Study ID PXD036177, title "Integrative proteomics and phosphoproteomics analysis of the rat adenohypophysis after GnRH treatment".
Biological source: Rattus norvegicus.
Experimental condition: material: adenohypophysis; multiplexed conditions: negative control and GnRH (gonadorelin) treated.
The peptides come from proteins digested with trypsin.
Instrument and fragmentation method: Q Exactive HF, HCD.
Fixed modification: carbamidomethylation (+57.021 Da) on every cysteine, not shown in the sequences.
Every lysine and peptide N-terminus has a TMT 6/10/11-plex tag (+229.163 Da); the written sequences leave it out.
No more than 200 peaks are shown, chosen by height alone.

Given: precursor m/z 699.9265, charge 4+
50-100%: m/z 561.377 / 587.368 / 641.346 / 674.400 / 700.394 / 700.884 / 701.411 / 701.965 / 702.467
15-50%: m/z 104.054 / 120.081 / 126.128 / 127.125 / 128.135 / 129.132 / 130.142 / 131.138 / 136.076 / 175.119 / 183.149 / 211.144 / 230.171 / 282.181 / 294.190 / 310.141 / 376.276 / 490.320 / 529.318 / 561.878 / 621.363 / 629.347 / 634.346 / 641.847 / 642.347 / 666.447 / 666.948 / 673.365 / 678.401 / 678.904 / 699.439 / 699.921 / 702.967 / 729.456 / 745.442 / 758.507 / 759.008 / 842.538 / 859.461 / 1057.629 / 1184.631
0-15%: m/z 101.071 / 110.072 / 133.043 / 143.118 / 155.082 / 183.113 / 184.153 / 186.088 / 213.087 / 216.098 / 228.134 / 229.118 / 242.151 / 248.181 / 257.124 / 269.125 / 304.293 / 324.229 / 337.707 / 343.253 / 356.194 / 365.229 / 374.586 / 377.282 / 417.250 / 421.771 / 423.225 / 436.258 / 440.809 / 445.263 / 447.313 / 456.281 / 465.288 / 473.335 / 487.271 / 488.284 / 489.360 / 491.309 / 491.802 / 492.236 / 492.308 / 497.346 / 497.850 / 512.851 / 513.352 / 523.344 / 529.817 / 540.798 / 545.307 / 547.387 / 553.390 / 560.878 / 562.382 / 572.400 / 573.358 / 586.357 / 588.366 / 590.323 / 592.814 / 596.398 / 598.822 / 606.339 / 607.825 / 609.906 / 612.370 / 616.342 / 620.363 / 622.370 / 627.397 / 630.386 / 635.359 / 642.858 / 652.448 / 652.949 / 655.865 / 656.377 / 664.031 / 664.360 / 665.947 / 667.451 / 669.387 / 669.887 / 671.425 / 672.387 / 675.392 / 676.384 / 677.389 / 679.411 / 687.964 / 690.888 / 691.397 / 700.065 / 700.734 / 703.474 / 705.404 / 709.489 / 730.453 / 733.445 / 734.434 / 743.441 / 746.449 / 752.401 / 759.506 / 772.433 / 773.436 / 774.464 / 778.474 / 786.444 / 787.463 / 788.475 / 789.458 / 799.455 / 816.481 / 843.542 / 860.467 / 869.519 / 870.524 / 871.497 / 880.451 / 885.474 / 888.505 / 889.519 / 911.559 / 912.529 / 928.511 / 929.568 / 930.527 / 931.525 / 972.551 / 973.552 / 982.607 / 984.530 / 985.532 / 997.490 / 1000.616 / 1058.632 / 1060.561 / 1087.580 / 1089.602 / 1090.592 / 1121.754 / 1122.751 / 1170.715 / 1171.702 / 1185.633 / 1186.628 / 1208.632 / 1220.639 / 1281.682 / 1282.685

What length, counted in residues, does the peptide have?
Residues: 22.

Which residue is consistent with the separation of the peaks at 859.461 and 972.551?
It works out to 113.090, which fits leucine or isoleucine (L/I) (residue mass 113.084).

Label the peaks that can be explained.
b9(2+) = 701.97; b6(2+) = 561.38; y12(2+) = 641.35; b9(2+) 13C = 702.47; y12(2+) 13C = 641.85; b8(2+) = 666.45; b6(2+) 13C = 561.88; y6 = 673.37; intact tag = 230.17; b10(2+) = 758.51; tag reporter = 127.13; tag reporter = 126.13; b8(2+) 13C = 666.95; tag reporter = 130.14; tag reporter = 128.14; tag reporter = 129.13; tag reporter = 131.14; y11 = 1184.63; y8 = 859.46; b9(2+) 13C2 = 702.97; int(PPD) = 310.14; b10(2+) 13C = 759.01; y1 = 175.12; int(PLA) = 282.18; y12(2+) 13C2 = 642.35; y12 = 1281.68; y11 13C = 1185.63; y7 = 772.43; y9 = 972.55; b6 = 1121.75; b6(2+) 13C2 = 562.38; b8(2+) 13C2 = 667.45; b5(2+) = 497.35; imm Q = 101.07; y12 13C = 1282.69; b4(2+) = 440.81; y8 13C = 860.47; b10(2+) 13C2 = 759.51; int(LPPD) = 423.23; y10 = 1087.58; y9 13C = 973.55; b6 13C = 1122.75; b7(2+) = 609.91; int(GQA) = 257.12; b9(2+) 13C3 = 703.47; y11(2+) = 592.81; y5 = 616.34; b5(2+) 13C = 497.85; y4 = 488.28; int(VGQA) = 356.19; y11 13C2 = 1186.63; y7 13C = 773.44; y3 = 417.25

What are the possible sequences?
KPPVLQPLALPPDLSVGQALER
Probability: 99%
Other candidates: none

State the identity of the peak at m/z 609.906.
For m/z 609.906, the assignment is b7(2+): the first 7 residues (KPPVLQP), charge 2+.

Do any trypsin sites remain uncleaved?
No site was missed.

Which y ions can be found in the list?
y1, y3, y4, y5, y6, y7, y8, y9, y10, y11 and y12.

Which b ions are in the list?
b4, b5, b6, b7, b8, b9 and b10.